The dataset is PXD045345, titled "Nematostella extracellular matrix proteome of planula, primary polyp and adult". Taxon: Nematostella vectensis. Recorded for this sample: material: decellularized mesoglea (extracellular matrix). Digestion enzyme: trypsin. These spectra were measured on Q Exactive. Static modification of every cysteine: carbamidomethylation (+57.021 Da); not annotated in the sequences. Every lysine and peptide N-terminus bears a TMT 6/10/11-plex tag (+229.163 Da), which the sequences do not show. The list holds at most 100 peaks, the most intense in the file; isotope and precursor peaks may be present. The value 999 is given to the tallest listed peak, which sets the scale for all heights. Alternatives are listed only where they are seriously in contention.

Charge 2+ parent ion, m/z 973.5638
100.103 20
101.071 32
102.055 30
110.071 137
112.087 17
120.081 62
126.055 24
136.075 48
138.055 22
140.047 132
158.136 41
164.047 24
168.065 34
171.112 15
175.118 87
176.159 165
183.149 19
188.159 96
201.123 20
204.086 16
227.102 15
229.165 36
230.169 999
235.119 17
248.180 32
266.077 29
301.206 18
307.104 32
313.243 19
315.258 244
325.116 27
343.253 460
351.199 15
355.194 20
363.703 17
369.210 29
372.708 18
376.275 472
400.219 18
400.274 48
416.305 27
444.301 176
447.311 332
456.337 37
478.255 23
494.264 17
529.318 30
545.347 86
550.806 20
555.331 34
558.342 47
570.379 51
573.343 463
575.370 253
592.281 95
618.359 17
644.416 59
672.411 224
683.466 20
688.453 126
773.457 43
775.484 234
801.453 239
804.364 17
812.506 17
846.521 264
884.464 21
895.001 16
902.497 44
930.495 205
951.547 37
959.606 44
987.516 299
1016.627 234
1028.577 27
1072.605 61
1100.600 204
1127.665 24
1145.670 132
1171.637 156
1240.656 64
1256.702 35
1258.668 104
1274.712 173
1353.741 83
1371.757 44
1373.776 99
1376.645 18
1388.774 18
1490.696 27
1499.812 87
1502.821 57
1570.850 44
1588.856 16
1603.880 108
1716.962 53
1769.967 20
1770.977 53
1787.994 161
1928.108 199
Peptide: LTEVEEGIASLQAK 0.99
Modifications: only the fixed ones; Theoretical neutral mass: 1945.1138 Da; Intensity explained: 76%; Source protein: Dynein heavy chain (NEMVEDRAFT_v1g222909, A7T686); Protein positions: 195-208; Taxon: Nematostella vectensis
Annotated peaks:
ion	m/z
cleaved tag	230.169
y(1)	376.275
b(3)	573.343
b(1)	343.253
y(2)	447.311
b(7)	987.516
y(6)	846.521
y(3)	575.370
a(1)	315.258
b(5)	801.453
y(5)	775.484
y(8)	1016.627
b(4)	672.411
b(6)	930.495
b(8)	1100.600
b(2)	444.301
y(10)	1274.712
b(9)	1171.637
y(9)	1145.670
y(4)	688.453
y(13)	1603.880
b(10)	1258.668
y(11)	1373.776
b(12)	1499.812
a(3)	545.347
b(11)-H2O	1353.741
b(10)-H2O	1240.656
a(8)	1072.605
a(4)	644.416
y(12)	1502.821
y(3)-NH3	558.342
y(7)	959.606
b(13)	1570.850
b(11)	1371.757
a(6)	902.497
a(5)	773.457
y(10)-H2O	1256.702
b(3)-H2O	555.331
Q immonium	101.071
E immonium	102.055
a(2)	416.305
y(9)-H2O	1127.665
SL internal	201.123
ASLQ internal	400.219
GI internal	171.112